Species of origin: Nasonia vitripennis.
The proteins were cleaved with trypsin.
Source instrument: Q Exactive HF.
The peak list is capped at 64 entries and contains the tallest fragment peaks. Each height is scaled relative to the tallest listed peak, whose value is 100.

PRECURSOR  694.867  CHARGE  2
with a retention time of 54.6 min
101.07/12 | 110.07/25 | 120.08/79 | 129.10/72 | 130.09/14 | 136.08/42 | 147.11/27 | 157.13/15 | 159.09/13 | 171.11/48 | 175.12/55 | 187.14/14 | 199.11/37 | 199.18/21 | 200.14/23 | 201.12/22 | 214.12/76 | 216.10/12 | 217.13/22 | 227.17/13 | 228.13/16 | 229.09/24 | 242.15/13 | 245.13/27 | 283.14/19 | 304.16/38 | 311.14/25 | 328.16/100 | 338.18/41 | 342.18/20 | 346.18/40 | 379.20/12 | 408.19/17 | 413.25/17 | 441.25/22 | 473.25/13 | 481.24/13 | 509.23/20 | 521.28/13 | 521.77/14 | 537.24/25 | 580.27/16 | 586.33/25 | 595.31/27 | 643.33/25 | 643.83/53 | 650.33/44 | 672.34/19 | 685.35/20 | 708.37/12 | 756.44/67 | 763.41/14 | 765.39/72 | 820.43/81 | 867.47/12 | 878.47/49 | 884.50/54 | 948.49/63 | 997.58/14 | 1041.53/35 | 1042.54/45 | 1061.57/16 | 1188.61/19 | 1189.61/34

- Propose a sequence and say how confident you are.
  * VNNLQGILNTM[Oxidation]R (99%)

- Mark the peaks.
  175.12 y(1), 537.24 y(4), 650.33 y(5), 763.41 y(6), 820.43 y(7), 948.49 y(8), 1061.57 y(9), 214.12 b(2), 328.16 b(3), 441.25 b(4), 473.25 y(4)-CH4SO, 586.33 y(5)-CH4SO, 756.44 y(7)-CH4SO, 884.50 y(8)-CH4SO, 997.58 y(9)-CH4SO, 311.14 b(3)-NH3, 413.25 a(4), 342.18 internal NNL, 101.07 immonium Q
Likely co-fragmented peptide: TPFYLGKFEER, 2+, precursor 693.86. Ions: 199.11 b(2), 304.16 y(2), 346.18 b(3), 580.27 y(4), 708.37 y(5), 765.39 y(6), 878.47 y(7), 1041.53 y(8), 1188.61 y(9)